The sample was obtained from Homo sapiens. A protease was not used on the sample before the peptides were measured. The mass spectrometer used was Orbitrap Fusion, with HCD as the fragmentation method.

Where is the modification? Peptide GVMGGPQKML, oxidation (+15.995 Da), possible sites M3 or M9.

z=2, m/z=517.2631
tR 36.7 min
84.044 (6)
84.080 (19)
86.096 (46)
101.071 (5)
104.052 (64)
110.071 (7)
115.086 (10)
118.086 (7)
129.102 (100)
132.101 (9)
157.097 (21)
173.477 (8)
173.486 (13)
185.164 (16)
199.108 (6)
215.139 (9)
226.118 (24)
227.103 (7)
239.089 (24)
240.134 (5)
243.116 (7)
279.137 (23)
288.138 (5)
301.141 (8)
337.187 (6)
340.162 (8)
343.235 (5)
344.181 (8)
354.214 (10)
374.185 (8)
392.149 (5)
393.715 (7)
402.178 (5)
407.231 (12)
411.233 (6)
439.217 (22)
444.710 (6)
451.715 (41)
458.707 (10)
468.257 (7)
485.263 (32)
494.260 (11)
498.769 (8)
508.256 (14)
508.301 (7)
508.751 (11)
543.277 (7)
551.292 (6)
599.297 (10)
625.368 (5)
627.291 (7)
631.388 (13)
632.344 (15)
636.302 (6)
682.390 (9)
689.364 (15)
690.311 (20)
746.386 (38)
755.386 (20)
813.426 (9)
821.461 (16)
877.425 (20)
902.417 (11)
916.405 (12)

Localized to M9: GVMGGPQKM(ox)L. Modification at M9 explains y2 at 279.137, y7 at 746.386 and b8 at 755.386; modification at M3 does not.

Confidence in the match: 99%
Peak labels: y1 132.101, y2 279.137, y3 407.231, y5 632.344, y6 689.364, y7 746.386, y8 877.425, y8^2+ 439.217, b2 157.097, b3 288.138, b5 402.178, b7 627.291, b8 755.386, b9 902.417, b9^2+ 451.715, y2-64 215.139, y3-64 343.235, y6-64 625.368, y7-64 682.390, y8-64 813.426, a2 129.102, a5 374.185, a7 599.297, precursor-64^2+ 485.263, precursor-18^2+ 508.256, precursor-17^2+ 508.751, int PQ 226.118, int GGPQ 340.162, int PQK 354.214, int GPQK 411.233, immonium Q-17 84.044, immonium K-17 84.080, immonium L/I 86.096, immonium Q 101.071, immonium M 104.052
Apparently also in the isolation window: KLDADM(ox)PEV, 2+, precursor 517.25. Ions: y1 118.086, y3 344.181, b5 543.277, b6 690.311, b8 916.405